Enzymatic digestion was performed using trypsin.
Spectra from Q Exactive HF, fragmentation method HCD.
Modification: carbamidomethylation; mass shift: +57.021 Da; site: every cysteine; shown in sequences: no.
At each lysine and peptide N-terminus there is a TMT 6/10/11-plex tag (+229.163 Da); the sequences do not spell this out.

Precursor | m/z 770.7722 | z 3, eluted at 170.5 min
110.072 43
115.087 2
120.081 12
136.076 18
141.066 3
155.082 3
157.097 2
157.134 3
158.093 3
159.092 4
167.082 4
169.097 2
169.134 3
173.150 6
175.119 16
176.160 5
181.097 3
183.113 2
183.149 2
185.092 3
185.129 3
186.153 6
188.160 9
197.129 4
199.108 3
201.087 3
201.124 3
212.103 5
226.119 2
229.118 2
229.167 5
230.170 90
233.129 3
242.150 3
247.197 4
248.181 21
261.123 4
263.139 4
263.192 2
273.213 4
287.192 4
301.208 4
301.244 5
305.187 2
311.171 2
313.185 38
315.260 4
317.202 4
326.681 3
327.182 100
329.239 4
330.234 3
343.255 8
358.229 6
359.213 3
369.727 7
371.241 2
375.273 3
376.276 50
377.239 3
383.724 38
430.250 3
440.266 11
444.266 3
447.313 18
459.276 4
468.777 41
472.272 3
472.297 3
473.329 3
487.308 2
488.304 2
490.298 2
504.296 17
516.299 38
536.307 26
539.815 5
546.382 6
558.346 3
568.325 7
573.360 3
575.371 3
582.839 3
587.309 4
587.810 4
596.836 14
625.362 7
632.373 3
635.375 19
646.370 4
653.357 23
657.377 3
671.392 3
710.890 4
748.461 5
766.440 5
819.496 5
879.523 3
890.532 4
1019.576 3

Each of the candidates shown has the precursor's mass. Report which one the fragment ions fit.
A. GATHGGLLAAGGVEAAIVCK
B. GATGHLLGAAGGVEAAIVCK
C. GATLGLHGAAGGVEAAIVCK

B - GATGHLLGAAGGVEAAIVCK. Matched b and y ions: 19 for A, 24 for B and 19 for C.

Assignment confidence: very high
Fragment ions: 110.072 = imm(H); 157.097 = int. GV; 157.134 = int. AI-CO; 185.129 = int. AI; 201.087 = int. EA; 201.124 = int. VE-CO; 229.118 = int. VE; 230.170 = intact tag; 242.150 = int. LGA; 287.192 = b1; 313.185 = int. LGAA; 327.182 = b5²⁺; 330.234 = a2; 358.229 = b2; 376.276 = y1; 383.724 = b6²⁺; 440.266 = b7²⁺; 459.276 = b3; 468.777 = b8²⁺; 488.304 = a4; 504.296 = b9²⁺; 516.299 = b4; 536.307 = y2; 539.815 = b10²⁺; 568.325 = b11²⁺; 596.836 = b12²⁺; 625.362 = a5; 635.375 = y3; 646.370 = b13²⁺; 653.357 = b5; 710.890 = b14²⁺; 748.461 = y4; 766.440 = b6; 819.496 = y5; 879.523 = b7; 890.532 = y6; 1019.576 = y7